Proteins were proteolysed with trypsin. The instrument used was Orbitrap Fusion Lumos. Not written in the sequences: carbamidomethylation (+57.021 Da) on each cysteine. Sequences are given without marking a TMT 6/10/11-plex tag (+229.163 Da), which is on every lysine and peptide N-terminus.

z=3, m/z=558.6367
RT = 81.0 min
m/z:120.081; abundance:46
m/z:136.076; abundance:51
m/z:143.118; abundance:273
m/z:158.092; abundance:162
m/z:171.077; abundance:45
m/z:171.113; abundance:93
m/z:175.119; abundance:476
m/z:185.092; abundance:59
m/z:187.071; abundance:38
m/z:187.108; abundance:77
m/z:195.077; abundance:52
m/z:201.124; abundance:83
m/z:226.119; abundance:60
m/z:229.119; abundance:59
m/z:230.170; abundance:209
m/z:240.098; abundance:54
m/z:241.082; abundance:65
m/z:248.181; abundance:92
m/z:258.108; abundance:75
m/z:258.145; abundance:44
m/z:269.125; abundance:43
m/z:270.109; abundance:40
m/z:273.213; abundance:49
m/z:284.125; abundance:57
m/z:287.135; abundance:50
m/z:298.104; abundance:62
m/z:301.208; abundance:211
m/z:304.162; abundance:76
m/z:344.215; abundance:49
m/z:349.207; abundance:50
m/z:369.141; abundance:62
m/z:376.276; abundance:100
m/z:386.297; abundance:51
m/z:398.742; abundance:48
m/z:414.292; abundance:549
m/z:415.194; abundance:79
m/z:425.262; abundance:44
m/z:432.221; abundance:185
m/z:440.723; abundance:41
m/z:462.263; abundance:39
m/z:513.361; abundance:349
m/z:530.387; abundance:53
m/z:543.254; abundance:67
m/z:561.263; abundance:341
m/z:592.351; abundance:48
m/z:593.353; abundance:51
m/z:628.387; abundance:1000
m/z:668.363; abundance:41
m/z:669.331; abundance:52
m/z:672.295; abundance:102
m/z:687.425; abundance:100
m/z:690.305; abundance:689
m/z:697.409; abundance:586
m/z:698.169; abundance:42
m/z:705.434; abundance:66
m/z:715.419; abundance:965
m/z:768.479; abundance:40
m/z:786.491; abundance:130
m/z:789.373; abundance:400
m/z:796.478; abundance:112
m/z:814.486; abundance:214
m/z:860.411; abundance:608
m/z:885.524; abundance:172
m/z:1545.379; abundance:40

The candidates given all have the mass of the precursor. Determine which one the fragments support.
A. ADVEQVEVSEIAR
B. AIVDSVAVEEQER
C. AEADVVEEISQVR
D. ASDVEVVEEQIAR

Best fit: B

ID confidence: 0.99
Fragment ions: 175.12 y1 +R, 304.16 y2 +E, 432.22 y3 +Q, 561.26 y4 +E, 690.31 y5 +E, 789.37 y6 +V, 860.41 y7 +A, 301.21 b1 +A, 414.29 b2 +I, 513.36 b3 +V, 628.39 b4 +D, 715.42 b5 +S, 814.49 b6 +V, 885.52 b7 +A, 158.09 y1-NH3, 287.14 y2-NH3, 415.19 y3-NH3, 543.25 y4-H2O, 672.30 y5-H2O, 697.41 b5-H2O, 796.48 b6-H2O, 273.21 a1, 386.30 a2, 687.43 a5, 786.49 a6, 143.12 VA-CO internal, 171.11 VA internal, 187.11 SV internal, 201.12 VE-CO internal, 229.12 VE internal, 240.10 EQ-H2O internal, 258.11 EQ internal, 258.15 SVA internal, 230.17 intact tag